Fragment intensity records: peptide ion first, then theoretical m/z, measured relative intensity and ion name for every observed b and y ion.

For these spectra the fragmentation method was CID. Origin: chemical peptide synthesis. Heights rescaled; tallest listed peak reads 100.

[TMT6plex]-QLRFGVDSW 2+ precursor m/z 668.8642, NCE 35
358.229 | 2 <b1>
465.790 | 2 <b6(2+)>
471.313 | 1 <b2>
523.303 | 100 <b7(2+)>
566.819 | 7 <b8(2+)>
627.414 | 1 <b3>
866.416 | 1 <y7>
979.500 | 2 <y8>
1045.599 | 1 <b7>

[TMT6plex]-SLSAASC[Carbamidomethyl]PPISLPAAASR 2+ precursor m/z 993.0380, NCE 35
317.202 | 3 <b1>
404.225 | 1 <y4>
430.286 | 7 <b2>
475.262 | 1 <y5>
517.318 | 17 <b3>
572.315 | 22 <y6>
588.355 | 19 <b4>
659.393 | 24 <b5>
685.399 | 8 <y7>
746.425 | 19 <b6>
772.431 | 13 <y8>
778.398 | 3 <y16(2+)>
834.941 | 1 <y17(2+)>
885.515 | 3 <y9>
906.455 | 51 <b7>
982.568 | 7 <y10>
1003.508 | 2 <b8>
1079.621 | 100 <y11>
1100.561 | 1 <b9>
1213.645 | 10 <b10>
1239.651 | 19 <y12>
1300.677 | 7 <b11>
1326.683 | 25 <y13>
1397.721 | 15 <y14>
1413.761 | 13 <b12>
1468.758 | 9 <y15>
1555.790 | 8 <y16>
1652.888 | 1 <b15>
1668.874 | 3 <y17>
1810.957 | 2 <b17>

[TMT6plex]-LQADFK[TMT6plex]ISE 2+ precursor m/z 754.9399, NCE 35
343.254 | 21 <b1>
471.313 | 20 <b2>
542.350 | 11 <b3>
581.355 | 75 <b6(2+)>
583.816 | 2 <y8(2+)>
637.897 | 43 <b7(2+)>
657.377 | 100 <b4>
681.413 | 69 <b8(2+)>
705.434 | 17 <y4>
804.445 | 6 <b5>
852.503 | 90 <y5>
967.530 | 15 <y6>
1038.567 | 20 <y7>
1166.625 | 23 <y8>

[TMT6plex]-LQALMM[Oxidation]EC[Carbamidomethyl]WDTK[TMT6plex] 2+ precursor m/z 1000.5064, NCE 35
343.254 | 12 <b1>
376.276 | 13 <y1>
471.313 | 30 <b2>
477.323 | 100 <y2>
534.255 | 1 <y6(2+)>
542.350 | 32 <b3>
592.350 | 14 <y3>
655.434 | 49 <b4>
778.430 | 13 <y4>
786.474 | 40 <b5>
829.383 | 2 <y11(2+)>
933.510 | 13 <b6>
938.460 | 30 <y5>
1062.552 | 11 <b7>
1067.503 | 20 <y6>
1214.538 | 14 <y7>
1222.583 | 6 <b8>
1345.579 | 18 <y8>
1408.662 | 3 <b9>
1458.663 | 11 <y9>
1523.689 | 40 <b10>
1529.700 | 9 <y10>
1624.737 | 4 <b11>
1657.759 | 6 <y11>

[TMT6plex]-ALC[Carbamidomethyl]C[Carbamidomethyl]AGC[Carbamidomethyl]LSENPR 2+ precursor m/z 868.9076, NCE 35
272.172 | 17 <y2>
301.207 | 43 <b1>
358.190 | 6 <y6(2+)>
386.215 | 53 <y3>
414.291 | 46 <b2>
466.716 | 5 <y8(2+)>
515.257 | 9 <y4>
574.322 | 37 <b3>
602.289 | 32 <y5>
715.373 | 24 <y6>
718.808 | 2 <y12(2+)>
734.353 | 39 <b4>
805.390 | 52 <b5>
862.411 | 9 <b6>
875.404 | 10 <y7>
932.425 | 71 <y8>
1003.463 | 46 <y9>
1022.442 | 50 <b7>
1135.526 | 49 <b8>
1163.493 | 62 <y10>
1222.558 | 31 <b9>
1323.524 | 100 <y11>
1351.601 | 72 <b10>
1436.608 | 77 <y12>
1465.644 | 74 <b11>
1562.696 | 13 <b12>

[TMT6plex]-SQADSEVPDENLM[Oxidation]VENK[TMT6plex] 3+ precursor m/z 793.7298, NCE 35
376.276 | 21 <y1>
433.236 | 4 <y5(2+)>
445.261 | 1 <b2>
489.778 | 11 <y6(2+)>
490.319 | 22 <y2>
516.298 | 3 <b3>
546.800 | 2 <y7(2+)>
611.321 | 3 <y8(2+)>
619.361 | 26 <y3>
631.325 | 7 <b4>
668.834 | 3 <y9(2+)>
717.361 | 100 <y10(2+)>
718.430 | 25 <y4>
766.895 | 23 <y11(2+)>
847.399 | 17 <b6>
865.465 | 14 <y5>
874.932 | 2 <y13(2+)>
932.446 | 1 <y14(2+)>
946.468 | 93 <b7>
967.964 | 1 <y15(2+)>
978.549 | 3 <y6>
1043.521 | 2 <b8>
1092.592 | 4 <y7>
1158.548 | 3 <b9>
1287.590 | 3 <b10>
1401.633 | 3 <b11>
1433.714 | 4 <y10>
1514.717 | 3 <b12>

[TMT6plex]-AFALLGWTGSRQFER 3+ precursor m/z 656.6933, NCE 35
301.207 | 13 <b1>
304.162 | 3 <y2>
368.198 | 2 <y5(2+)>
411.714 | 2 <y6(2+)>
440.225 | 3 <y7(2+)>
448.276 | 13 <b2>
451.230 | 6 <y3>
490.749 | 3 <y8(2+)>
519.313 | 33 <b3>
579.289 | 22 <y4>
583.789 | 5 <y9(2+)>
612.299 | 13 <y10(2+)>
632.397 | 73 <b4>
668.841 | 6 <y11(2+)>
695.396 | 14 <b11(2+)>
725.383 | 8 <y12(2+)>
745.481 | 40 <b5>
759.425 | 10 <b12(2+)>
760.902 | 13 <y13(2+)>
802.502 | 65 <b6>
822.422 | 2 <y6>
832.959 | 8 <b13(2+)>
834.436 | 52 <y14(2+)>
879.443 | 3 <y7>
897.480 | 100 <b14(2+)>
988.582 | 6 <b7>
1089.629 | 3 <b8>

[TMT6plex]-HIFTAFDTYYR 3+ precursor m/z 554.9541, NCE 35
175.119 | 4 <y1>
240.660 | 1 <b2(2+)>
301.650 | 4 <y4(2+)>
314.194 | 40 <b3(2+)>
338.182 | 14 <y2>
359.164 | 3 <y5(2+)>
364.718 | 52 <b4(2+)>
367.229 | 30 <b1>
400.237 | 83 <b5(2+)>
432.698 | 25 <y6(2+)>
468.217 | 8 <y7(2+)>
473.771 | 41 <b6(2+)>
480.313 | 51 <b2>
501.246 | 31 <y3>
518.740 | 22 <y8(2+)>
531.284 | 81 <b7(2+)>
581.808 | 37 <b8(2+)>
592.275 | 9 <y9(2+)>
602.293 | 52 <y4>
627.382 | 35 <b3>
648.817 | 1 <y10(2+)>
663.340 | 4 <b9(2+)>
717.320 | 100 <y5>
728.429 | 18 <b4>
744.872 | 10 <b10(2+)>
799.466 | 37 <b5>
864.389 | 89 <y6>
935.426 | 29 <y7>
946.535 | 2 <b6>
1036.473 | 26 <y8>

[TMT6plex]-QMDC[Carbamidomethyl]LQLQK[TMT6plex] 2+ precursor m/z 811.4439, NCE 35
358.229 | 24 <b1>
376.276 | 27 <y1>
489.269 | 13 <b2>
504.334 | 20 <y2>
604.296 | 100 <b3>
617.418 | 23 <y3>
745.477 | 20 <y4>
764.327 | 12 <b4>
858.561 | 8 <y5>
877.411 | 11 <b5>
1005.469 | 15 <b6>
1018.592 | 52 <y6>
1118.554 | 9 <b7>
1133.619 | 11 <y7>
1246.612 | 8 <b8>
1264.659 | 8 <y8>